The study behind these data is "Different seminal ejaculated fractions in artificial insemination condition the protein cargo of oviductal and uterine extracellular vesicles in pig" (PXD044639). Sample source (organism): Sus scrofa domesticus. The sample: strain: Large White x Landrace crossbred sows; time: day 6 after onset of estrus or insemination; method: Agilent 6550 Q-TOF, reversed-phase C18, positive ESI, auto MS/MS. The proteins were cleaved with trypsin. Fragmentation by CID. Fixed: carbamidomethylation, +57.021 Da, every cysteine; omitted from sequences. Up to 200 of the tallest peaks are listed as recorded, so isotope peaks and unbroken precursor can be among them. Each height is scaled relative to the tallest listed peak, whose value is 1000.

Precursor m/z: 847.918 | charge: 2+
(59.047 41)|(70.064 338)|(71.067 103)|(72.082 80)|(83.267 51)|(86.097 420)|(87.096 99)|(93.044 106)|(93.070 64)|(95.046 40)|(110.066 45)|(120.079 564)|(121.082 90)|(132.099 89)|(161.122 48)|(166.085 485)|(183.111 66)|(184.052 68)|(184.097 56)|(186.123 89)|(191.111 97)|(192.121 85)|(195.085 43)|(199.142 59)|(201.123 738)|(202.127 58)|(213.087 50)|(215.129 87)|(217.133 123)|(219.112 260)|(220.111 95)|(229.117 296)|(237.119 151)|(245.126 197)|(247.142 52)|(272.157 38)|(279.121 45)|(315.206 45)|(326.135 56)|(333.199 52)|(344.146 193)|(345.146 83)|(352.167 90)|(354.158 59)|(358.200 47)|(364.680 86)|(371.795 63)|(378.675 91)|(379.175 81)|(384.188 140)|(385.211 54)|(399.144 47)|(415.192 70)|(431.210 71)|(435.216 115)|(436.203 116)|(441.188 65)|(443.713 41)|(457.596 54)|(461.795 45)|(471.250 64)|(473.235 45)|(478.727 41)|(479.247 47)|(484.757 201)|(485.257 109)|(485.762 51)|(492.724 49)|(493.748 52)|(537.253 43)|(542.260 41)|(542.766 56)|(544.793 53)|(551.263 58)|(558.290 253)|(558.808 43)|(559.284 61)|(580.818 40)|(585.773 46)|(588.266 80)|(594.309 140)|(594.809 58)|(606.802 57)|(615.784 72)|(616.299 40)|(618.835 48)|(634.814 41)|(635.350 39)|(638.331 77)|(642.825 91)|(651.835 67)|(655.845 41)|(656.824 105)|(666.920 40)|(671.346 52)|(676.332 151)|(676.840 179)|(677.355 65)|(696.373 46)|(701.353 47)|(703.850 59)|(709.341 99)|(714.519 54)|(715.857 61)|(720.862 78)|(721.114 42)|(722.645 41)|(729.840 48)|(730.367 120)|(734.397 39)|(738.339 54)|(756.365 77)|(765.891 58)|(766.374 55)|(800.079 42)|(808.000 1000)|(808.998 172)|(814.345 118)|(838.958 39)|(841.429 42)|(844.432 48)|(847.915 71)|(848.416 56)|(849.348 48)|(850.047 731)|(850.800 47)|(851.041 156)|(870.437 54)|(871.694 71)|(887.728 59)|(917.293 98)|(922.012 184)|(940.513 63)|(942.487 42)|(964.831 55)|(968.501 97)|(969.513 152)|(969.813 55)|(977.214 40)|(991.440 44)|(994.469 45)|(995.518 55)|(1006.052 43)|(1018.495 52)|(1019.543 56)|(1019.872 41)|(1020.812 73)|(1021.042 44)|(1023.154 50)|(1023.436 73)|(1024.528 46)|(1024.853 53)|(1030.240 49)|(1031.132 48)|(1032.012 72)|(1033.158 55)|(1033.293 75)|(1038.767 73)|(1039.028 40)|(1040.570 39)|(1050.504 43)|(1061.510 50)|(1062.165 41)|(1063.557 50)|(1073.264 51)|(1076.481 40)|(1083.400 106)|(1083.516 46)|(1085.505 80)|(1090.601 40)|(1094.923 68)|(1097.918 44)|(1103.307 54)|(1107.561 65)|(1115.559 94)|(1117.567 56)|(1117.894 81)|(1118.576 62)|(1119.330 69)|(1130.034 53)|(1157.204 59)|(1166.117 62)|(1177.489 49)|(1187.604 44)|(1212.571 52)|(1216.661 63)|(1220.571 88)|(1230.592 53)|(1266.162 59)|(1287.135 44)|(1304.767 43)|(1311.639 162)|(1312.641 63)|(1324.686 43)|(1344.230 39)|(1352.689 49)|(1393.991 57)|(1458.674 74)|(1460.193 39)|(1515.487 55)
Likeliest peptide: DLDPFLCTHLVFAF
Certainty: 80%
Next best: none
Measured neutral mass: 1693.821 Da
Peak assignments: 201.123 a2 | 120.079 immonium F | 166.085 y1 | 86.097 immonium L/I | 70.064 immonium P | 229.117 b2 | 219.112 y2-H2O | 344.146 b3 | 1311.639 b11 | 676.332 y11++ | 237.119 y2 | 384.188 y3 | 121.082 immonium F iso1 | 72.082 immonium V | 588.266 b5 | 720.862 b12-H2O++ | 756.365 b13-H2O++ | 1458.674 b12 | 847.915 parent++ | 1107.561 y9 | 441.188 b4 | 1312.641 b11 iso1 | 202.127 a2 iso1 | 848.416 parent++ iso1 | 326.135 b3-H2O | 1212.571 b10 | 701.353 b6 | 399.144 int. CTH | 473.235 int. LDPF | 994.469 y8